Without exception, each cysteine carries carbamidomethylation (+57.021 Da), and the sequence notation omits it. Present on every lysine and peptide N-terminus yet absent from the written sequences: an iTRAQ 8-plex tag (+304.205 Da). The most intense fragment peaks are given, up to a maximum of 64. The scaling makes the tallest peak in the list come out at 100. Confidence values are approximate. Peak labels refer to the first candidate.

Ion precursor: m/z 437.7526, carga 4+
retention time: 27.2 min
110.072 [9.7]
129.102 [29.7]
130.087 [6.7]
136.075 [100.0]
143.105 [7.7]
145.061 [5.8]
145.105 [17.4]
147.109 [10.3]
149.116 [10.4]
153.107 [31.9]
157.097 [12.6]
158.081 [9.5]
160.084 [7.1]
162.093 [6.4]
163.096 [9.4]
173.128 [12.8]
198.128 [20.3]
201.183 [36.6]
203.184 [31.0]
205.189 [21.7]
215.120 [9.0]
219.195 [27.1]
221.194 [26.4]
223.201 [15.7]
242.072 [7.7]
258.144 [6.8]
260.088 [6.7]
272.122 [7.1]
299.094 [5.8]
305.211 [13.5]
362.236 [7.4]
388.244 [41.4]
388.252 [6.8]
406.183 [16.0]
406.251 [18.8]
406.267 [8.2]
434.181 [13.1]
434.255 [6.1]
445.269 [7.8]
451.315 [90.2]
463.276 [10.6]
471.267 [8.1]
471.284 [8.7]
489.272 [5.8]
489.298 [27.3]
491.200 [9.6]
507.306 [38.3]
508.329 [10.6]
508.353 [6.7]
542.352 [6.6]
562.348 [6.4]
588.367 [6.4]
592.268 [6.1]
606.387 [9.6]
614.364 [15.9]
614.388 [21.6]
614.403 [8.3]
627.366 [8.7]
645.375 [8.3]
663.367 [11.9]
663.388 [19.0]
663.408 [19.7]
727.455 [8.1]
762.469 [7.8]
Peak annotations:
451.32 y1 +K
614.39 y2 +Y
727.46 y3 +L
406.27 b1 +T
507.31 b2 +T
606.39 b3 +V
663.39 b4 +G
762.47 b5 +V
663.37 y10-NH3++
489.30 b2-H2O
588.37 b3-H2O
645.38 b4-H2O
258.14 int(TVG)
260.09 int(DGS)
272.12 int(GVD)
136.08 imm(Y)
305.21 whole tag
Candidate sequences:
  TTVGVDGSLYK - confident
Formula: C64[13C]14H130N18[15N]2O24 | Theoretical neutral mass: 1746.9977 Da | Precursor mass error: -9.4 ppm | Share of listed intensity explained: 38% | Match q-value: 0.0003 | Source protein: hexokinase (HK1, A0ABI7Y7U3) | Position in protein: 547-557 | Taxon: Felis catus | Neutral mass: 1746.981 Da

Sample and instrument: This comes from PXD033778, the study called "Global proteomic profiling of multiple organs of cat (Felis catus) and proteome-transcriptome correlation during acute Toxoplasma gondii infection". Sample source (organism): Felis catus. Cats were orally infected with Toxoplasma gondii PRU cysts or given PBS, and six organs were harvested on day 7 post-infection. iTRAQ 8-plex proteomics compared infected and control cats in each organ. The digestion used trypsin. The experiment used TripleTOF 5600 as its mass spectrometer.